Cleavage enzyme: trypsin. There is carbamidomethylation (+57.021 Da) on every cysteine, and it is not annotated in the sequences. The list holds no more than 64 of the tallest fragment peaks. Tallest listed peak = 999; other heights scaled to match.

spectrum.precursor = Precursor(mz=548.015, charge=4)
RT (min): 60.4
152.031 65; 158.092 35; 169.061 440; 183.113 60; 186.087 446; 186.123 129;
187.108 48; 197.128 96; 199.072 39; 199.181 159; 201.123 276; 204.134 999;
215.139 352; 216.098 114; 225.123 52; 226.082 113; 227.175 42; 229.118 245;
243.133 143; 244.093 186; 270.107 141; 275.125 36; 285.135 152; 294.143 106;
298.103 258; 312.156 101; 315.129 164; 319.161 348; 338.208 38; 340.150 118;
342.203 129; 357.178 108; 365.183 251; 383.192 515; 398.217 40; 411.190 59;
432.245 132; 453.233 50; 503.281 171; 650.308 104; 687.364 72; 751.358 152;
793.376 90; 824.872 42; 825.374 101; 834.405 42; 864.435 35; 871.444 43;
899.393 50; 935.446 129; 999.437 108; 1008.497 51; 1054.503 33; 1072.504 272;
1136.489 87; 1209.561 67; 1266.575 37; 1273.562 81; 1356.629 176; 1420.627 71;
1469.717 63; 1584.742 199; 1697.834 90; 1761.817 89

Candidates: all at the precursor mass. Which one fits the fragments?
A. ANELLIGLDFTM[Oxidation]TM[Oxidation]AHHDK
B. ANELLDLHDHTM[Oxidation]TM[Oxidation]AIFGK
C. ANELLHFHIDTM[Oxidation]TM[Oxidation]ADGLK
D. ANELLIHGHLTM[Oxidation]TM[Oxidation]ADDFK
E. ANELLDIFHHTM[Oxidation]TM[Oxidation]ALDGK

Option E, ANELLDIFHHTM[Oxidation]TM[Oxidation]ALDGK. b and y ions matched in the spectrum: 4 for A, 6 for B, 9 for C, 4 for D and 14 for E.

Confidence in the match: very high
Assigned peaks: a2 at 158.092, b2-NH3 at 169.061, b2 at 186.087, y2-H2O at 186.123, y2-NH3 at 187.108, int. LL-CO at 199.181, int. LD-CO at 201.123, y2 at 204.134, int. EL-CO at 215.139, int. NE-CO at 216.098, int. EL-H2O at 225.123, int. NE-H2O at 226.082, int. LL at 227.175, int. LD at 229.118, int. EL at 243.133, int. NE at 244.093, int. HH at 275.125, int. FH at 285.135, b3-NH3 at 298.103, b3 at 315.129, y3 at 319.161, int. LLD at 342.203, int. IFH at 398.217, b4-NH3 at 411.190, y4 at 432.245, y5 at 503.281, y6 at 650.308, y7-CH4SO at 687.364, y7 at 751.358, y14++ at 824.872, y9-CH4SO at 935.446, y9 at 999.437, y10-CH4SO at 1072.504, y10 at 1136.489, y11-CH4SO at 1209.561, y11 at 1273.562, y12-CH4SO at 1356.629, y12 at 1420.627, y13-CH4SO at 1469.717, y14-CH4SO at 1584.742, y15-CH4SO at 1697.834, y15 at 1761.817